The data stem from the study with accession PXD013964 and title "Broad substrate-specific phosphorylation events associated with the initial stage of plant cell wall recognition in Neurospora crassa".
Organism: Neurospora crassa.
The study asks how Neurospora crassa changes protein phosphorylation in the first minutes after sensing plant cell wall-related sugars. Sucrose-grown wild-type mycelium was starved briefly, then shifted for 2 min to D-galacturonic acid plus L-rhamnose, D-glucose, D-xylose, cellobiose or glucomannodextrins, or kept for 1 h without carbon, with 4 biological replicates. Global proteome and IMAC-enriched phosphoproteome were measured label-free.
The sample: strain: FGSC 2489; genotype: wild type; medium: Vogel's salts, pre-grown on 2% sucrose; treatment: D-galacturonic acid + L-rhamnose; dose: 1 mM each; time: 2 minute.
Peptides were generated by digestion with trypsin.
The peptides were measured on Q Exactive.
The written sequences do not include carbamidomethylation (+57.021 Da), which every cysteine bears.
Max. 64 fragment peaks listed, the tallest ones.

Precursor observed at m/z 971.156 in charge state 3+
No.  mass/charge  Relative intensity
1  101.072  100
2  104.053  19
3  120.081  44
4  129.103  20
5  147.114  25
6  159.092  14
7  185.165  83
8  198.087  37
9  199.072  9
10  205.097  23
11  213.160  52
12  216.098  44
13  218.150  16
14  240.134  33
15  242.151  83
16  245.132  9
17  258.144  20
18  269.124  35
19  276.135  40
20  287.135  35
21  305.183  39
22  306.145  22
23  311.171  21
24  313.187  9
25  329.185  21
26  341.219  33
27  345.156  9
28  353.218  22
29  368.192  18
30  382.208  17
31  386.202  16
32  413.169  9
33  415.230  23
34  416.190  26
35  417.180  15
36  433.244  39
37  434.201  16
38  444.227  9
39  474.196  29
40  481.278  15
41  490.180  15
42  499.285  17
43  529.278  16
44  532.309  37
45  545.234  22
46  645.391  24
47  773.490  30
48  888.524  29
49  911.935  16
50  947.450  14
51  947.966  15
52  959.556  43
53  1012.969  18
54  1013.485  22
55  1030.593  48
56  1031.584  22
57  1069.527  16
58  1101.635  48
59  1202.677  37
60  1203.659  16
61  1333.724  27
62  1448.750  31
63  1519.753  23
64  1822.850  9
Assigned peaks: {"101.07": "immonium Q", "104.05": "immonium M", "120.08": "immonium F", "129.10": "y1-H2O", "147.11": "y1", "185.17": "a2", "198.09": "internal QS-H2O", "205.10": "internal FG", "213.16": "b2", "216.10": "internal QS", "218.15": "y2", "242.15": "internal LQ", "245.13": "internal LM", "258.14": "y5-NH3++", "269.12": "internal QSA-H2O", "276.14": "internal AFG", "287.14": "internal QSA", "305.18": "y3", "306.15": "internal SAF", "311.17": "internal LQS-H2O", "329.19": "internal LQS", "341.22": "b3", "386.20": "internal AADK", "415.23": "y4-H2O", "433.24": "y4", "434.20": "internal QSAF", "481.28": "b5-H2O", "499.29": "b5", "532.31": "y5", "645.39": "y6", "773.49": "y7", "888.52": "y8", "911.94": "y18++", "947.45": "y19++", "959.56": "y9", "1012.97": "y20++", "1030.59": "y10", "1069.53": "y21++", "1101.64": "y11", "1202.68": "y12", "1333.72": "y13", "1448.75": "y14", "1519.75": "y15", "1822.85": "y18"}
Possible identities:
* VLQSAFGALMASSEADMTAAADKLVQSAK | 99%
PTMs: none | Formula: C124H207N33O43S2 | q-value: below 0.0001 | Taxon: Neurospora crassa | Neutral mass: 2910.446 Da